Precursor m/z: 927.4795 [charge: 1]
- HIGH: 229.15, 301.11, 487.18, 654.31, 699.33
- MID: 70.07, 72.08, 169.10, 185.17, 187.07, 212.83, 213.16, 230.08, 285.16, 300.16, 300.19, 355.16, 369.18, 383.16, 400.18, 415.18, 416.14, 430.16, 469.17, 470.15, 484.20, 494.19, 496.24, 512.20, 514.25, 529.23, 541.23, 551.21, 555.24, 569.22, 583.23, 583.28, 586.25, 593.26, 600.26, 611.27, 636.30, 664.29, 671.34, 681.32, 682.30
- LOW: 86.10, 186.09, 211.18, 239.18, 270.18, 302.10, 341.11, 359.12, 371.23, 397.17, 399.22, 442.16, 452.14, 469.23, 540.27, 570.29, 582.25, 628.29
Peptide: VLGEDNAPL
Match probability: 99%
Molecular formula: C40H66N10O15
Matched intensity: 46%
Backbone bonds with an ion: 6 of 8
Source protein: KiSS-1 receptor (KISS1R, Q969F8)
Residues the ladder does not order: V1-L2, P8-L9
Ion assignments:
* 229.15 = y2 +PL
* 300.19 = y3 +A
* 213.16 = b2 +VL
* 270.18 = b3 +G
* 399.22 = b4 +E
* 514.25 = b5 +D
* 628.29 = b6 +N
* 699.33 = b7 +A
* 496.24 = b5-H2O
* 611.27 = b6-NH3
* 681.32 = b7-H2O
* 682.30 = b7-NH3
* 185.17 = a2
* 371.23 = a4
* 671.34 = a7
* 300.16 = internal-LGE
* 301.11 = internal-DNA
* 302.10 = internal-GED
* 341.11 = internal-EDN-H2O
* 359.12 = internal-EDN
* 415.18 = internal-LGED
* 416.14 = internal-GEDN
* 430.16 = internal-EDNA
* 70.07 = immonium P
* 72.08 = immonium V
* 86.10 = immonium L/I

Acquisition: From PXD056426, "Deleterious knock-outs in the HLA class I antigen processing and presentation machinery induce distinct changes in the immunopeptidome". Sampled organism(s): Homo sapiens. The sample: strain: HAP1; material: cultured cells; extract: HLA class I immunopeptides (W6/32 immunoprecipitation). A protease was not used on the sample before the peptides were measured. Spectra from Q Exactive HF, fragmentation method HCD.